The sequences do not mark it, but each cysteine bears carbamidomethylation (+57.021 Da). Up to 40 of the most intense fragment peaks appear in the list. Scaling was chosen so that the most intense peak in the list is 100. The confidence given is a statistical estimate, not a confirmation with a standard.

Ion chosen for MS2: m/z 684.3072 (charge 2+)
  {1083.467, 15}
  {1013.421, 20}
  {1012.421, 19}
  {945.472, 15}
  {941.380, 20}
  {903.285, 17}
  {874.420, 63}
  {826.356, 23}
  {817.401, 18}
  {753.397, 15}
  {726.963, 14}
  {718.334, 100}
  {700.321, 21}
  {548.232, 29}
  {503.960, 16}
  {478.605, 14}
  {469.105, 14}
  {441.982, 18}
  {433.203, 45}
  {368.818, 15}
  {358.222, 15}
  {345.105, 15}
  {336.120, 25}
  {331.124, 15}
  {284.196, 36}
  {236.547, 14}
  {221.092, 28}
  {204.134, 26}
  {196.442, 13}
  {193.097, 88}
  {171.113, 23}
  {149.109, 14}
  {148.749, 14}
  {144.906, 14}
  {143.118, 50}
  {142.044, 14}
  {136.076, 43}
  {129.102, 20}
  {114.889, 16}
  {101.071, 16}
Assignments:
| m/z | ion |
|---|---|
| 129.102 | y1-H2O |
| 136.076 | imm. Y |
| 143.118 | int. GI-CO |
| 171.113 | int. GI |
| 193.097 | a2 |
| 204.134 | y2 |
| 221.092 | b2 |
| 331.124 | int. DSAG |
| 336.120 | b3 |
| 345.105 | int. DGGN[Deamidated] |
| 433.203 | y5 |
| 548.232 | y6 |
| 700.321 | y8-H2O |
| 718.334 | y8 |
| 817.401 | y9 |
| 874.420 | y10 |
| 945.472 | y11 |
Possible identities:
1. GYDSAGVGIDGGN[Deamidated]GK, probability 95%
Explained intensity: 62%; Cleavages seen: 9 of 14; Species: Sparus aurata; Neutral mass: 1366.600 Da; Order taken from the database: G1-Y2, G8-I9, G11-N13, G14-K15

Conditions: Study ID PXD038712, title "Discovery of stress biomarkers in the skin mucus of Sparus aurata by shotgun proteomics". Sample species: Sparus aurata. Sample details: material: skin mucus; treatment: hypoxia. The digest was prepared with trypsin. Mass spectrometer: Q Exactive.